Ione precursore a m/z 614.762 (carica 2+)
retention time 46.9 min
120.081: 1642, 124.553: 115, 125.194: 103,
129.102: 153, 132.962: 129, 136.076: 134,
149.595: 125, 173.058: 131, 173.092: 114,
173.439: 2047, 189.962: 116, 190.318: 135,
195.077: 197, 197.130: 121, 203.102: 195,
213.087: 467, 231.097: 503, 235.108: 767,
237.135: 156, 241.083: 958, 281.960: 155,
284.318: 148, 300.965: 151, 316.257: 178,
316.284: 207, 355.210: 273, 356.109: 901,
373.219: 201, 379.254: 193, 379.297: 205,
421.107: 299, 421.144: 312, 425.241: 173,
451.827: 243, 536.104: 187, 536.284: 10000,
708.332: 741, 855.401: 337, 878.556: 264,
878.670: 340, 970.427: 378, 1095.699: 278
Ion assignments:
| m/z | ion |
|---|---|
| 536.284 | y4 |
| 708.332 | y6 +GD |
| 855.401 | y7 +F |
| 970.427 | y8 +D |
| 241.083 | b2-18 |
| 356.109 | b3-18 |
| 231.097 | a2 |
| 213.087 | int. DP |
| 355.210 | int. PRT |
| 120.081 | Imm-F |
| 136.076 | Imm-Y |
Shortlist:
1. EEDFGDPRTY - 90%
Formula: C53H73N13O21 | Calculated monoisotopic mass: 1227.5044 Da | Matched intensity: 67% | Cleavages seen: 4 of 9 | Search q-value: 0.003 | From protein: Choline transporter-like protein 5 (SLC44A5, Q8NCS7) | Position in protein: 14-23 | Species: Homo sapiens | Observed mass: 1227.509 Da

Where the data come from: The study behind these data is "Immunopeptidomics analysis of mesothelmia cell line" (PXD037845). The biological source of the sample is Homo sapiens. Was there a digestion step? No, the peptides were measured without protease treatment. Instrument used: Orbitrap Fusion.